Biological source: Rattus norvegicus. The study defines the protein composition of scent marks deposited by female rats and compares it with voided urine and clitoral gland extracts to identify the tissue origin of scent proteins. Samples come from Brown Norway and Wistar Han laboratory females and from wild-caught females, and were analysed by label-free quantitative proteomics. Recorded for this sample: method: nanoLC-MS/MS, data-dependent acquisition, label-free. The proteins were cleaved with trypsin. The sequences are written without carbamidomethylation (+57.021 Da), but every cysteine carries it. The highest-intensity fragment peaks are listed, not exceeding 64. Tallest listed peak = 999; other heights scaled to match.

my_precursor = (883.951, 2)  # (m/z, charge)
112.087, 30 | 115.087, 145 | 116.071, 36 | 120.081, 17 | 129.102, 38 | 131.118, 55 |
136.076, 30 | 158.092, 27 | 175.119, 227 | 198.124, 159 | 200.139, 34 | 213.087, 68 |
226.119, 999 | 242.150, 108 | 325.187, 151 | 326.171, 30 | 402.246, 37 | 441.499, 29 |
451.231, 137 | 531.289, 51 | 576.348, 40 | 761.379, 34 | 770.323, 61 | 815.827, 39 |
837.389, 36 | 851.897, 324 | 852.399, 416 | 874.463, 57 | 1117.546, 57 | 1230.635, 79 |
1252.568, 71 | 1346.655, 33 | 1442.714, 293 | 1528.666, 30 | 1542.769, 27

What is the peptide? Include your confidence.
PQVPDLNELTEEQVR
Confidence: 0.99

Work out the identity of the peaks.
175.12 y1 +R; 402.25 y3 +QV; 531.29 y4 +E; 761.38 y6 +TE; 874.46 y7 +L; 1117.55 y9 +NE; 1230.64 y10 +L; 1442.71 y12 +PD; 226.12 b2 +PQ; 325.19 b3 +V; 158.09 y1-NH3; 198.12 a2; 213.09 internal PD; 326.17 internal PDL; 112.09 immonium R-NH3

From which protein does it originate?
S-acyl fatty acid synthase thioesterase, medium chain (Olah, P08635), residues 139 to 153.